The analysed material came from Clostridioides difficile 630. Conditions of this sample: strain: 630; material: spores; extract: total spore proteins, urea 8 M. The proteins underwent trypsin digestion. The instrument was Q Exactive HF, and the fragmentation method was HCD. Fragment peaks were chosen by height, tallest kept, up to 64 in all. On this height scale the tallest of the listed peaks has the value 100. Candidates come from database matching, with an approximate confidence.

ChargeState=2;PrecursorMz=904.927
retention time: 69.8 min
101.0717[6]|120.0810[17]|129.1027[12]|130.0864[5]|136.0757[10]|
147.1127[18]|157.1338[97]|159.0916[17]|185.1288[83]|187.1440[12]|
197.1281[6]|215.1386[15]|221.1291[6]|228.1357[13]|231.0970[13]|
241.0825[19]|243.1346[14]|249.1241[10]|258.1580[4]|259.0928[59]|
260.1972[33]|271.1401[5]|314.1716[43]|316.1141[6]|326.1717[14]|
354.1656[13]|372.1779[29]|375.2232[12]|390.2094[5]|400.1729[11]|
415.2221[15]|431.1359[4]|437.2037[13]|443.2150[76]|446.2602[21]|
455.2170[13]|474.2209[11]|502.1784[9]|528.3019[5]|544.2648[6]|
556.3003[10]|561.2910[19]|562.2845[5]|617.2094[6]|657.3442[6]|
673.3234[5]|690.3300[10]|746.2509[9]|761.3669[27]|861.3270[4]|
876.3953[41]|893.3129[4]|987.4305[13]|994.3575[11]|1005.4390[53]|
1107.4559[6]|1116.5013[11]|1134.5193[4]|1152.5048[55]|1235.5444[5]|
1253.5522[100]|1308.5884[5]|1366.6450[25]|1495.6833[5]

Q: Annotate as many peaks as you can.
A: 120.0810 (immonium F), 129.1027 (y1-H2O), 130.0864 (y1-NH3), 147.1127 (y1), 157.1338 (a2), 185.1288 (b2), 187.1440 (internal IT-CO), 197.1281 (internal IT-H2O), 215.1386 (internal IT), 221.1291 (internal TF-CO), 231.0970 (internal EE-CO), 241.0825 (internal EE-H2O), 243.1346 (internal IE), 249.1241 (internal TF), 259.0928 (internal EE), 260.1972 (y2), 314.1716 (b3), 316.1141 (internal EDA), 354.1656 (internal IEE-H2O), 372.1779 (internal IEE), 375.2232 (y3), 415.2221 (a4), 443.2150 (b4), 446.2602 (y4), 528.3019 (a5), 544.2648 (y5-NH3), 556.3003 (b5), 561.2910 (y5), 657.3442 (b6), 690.3300 (y6), 761.3669 (y7), 876.3953 (y8), 987.4305 (y9-H2O), 1005.4390 (y9), 1152.5048 (y10), 1235.5444 (y11-H2O), 1253.5522 (y11), 1366.6450 (y12), 1495.6833 (y13)

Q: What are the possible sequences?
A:
1. AIEEITFEDAEDADIK (99%)